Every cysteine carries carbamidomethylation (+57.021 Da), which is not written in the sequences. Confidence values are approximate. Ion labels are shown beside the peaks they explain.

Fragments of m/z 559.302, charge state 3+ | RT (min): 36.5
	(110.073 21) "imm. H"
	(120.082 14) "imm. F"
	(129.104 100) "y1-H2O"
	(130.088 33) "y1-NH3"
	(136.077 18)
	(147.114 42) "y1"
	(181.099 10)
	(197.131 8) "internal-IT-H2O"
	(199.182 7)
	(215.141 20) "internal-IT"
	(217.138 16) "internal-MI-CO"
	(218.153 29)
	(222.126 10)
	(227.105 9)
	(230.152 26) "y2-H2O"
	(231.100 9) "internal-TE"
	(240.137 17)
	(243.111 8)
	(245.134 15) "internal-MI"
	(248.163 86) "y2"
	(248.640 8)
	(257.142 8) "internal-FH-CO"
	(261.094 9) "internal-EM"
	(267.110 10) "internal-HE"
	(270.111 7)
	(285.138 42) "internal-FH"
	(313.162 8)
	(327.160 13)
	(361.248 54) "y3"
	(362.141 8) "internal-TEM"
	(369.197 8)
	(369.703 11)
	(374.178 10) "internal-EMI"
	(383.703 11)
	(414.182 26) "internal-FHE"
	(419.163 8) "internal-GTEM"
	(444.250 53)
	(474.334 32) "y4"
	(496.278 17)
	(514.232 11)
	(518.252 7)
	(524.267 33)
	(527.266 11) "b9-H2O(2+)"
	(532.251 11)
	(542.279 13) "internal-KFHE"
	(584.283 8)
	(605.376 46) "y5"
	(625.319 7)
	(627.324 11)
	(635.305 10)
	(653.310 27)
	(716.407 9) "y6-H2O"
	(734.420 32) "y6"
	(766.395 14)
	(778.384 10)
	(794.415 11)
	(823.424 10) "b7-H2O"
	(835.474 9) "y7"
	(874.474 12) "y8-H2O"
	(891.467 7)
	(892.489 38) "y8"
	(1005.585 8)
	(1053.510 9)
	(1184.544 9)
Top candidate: (carb)-KKFHEAGTEMIITK
Estimated confidence: 99%
Modifications: carbamylation on the N-terminus | Molecular formula: C74H122N20O22S | Monoisotopic mass: 1674.8763 Da | Matched intensity: 64% | Cleavages seen: 8 of 13 | Protein: T-box transcription factor TBX4 (TBX4, P57082) | Protein positions: 78-91 | Precursor neutral mass: 1674.884 Da

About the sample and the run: Species of origin: Homo sapiens. The spectra were recorded with HCD fragmentation.